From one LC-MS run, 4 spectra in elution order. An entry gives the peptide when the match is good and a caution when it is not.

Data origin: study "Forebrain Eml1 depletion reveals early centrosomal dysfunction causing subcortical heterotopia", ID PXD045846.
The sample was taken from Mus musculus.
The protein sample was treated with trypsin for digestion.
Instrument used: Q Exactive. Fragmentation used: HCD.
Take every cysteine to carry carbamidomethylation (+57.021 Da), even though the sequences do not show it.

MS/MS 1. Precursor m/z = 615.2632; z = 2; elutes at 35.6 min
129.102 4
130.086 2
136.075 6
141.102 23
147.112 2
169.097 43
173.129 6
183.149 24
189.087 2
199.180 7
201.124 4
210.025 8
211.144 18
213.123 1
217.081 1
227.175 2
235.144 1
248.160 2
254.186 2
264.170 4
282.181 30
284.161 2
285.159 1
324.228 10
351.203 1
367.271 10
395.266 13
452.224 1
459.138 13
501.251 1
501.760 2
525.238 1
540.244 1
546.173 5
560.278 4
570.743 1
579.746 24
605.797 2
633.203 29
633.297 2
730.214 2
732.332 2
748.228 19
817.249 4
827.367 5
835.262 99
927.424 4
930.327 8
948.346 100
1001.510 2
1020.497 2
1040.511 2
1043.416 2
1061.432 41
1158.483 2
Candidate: unknown

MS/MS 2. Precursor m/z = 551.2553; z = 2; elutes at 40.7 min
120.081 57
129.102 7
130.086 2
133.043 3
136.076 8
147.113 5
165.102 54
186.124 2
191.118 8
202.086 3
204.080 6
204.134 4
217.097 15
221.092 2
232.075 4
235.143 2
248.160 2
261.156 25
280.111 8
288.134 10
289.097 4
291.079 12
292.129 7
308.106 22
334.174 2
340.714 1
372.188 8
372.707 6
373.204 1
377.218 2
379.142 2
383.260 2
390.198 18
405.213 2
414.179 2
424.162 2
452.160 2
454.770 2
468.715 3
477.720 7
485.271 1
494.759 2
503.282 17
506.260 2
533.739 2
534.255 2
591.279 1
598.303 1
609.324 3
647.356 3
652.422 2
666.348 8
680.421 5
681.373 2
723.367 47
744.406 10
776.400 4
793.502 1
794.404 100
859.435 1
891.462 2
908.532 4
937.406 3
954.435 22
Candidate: no reliable match

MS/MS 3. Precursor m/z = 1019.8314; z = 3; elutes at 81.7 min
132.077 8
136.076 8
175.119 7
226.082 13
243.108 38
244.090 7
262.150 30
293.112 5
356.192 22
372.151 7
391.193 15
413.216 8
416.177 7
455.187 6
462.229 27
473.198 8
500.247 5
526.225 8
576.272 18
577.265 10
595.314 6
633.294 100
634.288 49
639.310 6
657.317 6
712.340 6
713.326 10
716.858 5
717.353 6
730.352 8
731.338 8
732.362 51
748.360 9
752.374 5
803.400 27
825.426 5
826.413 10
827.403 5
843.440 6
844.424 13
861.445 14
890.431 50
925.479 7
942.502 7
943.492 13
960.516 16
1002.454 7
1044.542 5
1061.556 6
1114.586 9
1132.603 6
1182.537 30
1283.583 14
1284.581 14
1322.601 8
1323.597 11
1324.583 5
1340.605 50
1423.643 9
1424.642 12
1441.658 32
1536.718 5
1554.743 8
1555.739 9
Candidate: no peptide assigned

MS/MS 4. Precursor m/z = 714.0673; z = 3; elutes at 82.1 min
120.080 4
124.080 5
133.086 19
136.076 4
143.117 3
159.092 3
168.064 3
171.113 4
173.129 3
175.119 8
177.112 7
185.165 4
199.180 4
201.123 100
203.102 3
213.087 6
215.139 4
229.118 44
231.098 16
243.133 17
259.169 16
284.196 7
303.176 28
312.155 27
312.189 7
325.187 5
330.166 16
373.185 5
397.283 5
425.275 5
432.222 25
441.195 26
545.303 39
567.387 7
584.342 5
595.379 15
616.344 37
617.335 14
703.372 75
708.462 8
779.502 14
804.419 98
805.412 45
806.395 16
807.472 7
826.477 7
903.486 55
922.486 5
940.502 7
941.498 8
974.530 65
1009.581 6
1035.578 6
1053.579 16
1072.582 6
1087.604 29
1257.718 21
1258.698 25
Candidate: unknown